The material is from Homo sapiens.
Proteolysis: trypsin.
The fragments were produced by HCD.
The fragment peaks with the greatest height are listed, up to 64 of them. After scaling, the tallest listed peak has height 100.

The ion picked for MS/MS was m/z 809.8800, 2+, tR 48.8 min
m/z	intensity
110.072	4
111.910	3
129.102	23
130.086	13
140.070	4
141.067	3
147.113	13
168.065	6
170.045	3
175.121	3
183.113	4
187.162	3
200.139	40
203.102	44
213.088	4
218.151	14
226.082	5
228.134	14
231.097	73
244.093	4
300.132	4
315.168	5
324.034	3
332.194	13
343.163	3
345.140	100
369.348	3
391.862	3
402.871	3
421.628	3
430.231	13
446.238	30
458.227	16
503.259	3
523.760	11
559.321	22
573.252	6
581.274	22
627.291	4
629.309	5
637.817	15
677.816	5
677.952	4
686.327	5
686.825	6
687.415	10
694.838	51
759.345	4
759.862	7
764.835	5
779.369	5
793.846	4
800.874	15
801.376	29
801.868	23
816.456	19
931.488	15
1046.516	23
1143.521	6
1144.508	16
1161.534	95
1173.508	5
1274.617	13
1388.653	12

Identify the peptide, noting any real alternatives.
1. TENLN[Deamidated]DDEKLNNAK | very strong, 99%

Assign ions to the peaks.
y1 147.113
y2 218.151
y3 332.194
y4 446.238
y5 559.321
y6 687.415
y7 816.456
y8 931.488
y9 1046.516
y9++ 523.760
y10 1161.534
y10++ 581.274
y11 1274.617
y11++ 637.817
y12 1388.653
y12++ 694.838
b2 231.097
b3 345.140
b4 458.227
b5 573.252
y1-H2O 129.102
y1-NH3 130.086
y2-H2O 200.139
y3-NH3 315.168
y10-H2O 1143.521
y10-NH3 1144.508
y11-NH3++ 629.309
y12-NH3++ 686.327
b2-H2O 213.088
a2 203.102
a4 430.231
precursor-H2O++ 800.874
precursor-NH3++ 801.376
internal EN-H2O 226.082
internal NL 228.134
internal EN 244.093
internal NNA 300.132
internal NLN[Deamidated] 343.163
y12-NH3++ isotope 686.825

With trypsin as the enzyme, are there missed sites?
1 found, after K9.

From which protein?
Plastin-2 (LCP1, P13796), residues 571 to 584.

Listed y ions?
y1, y2, y3, y4, y5, y6, y7, y8, y9, y10, y11 and y12.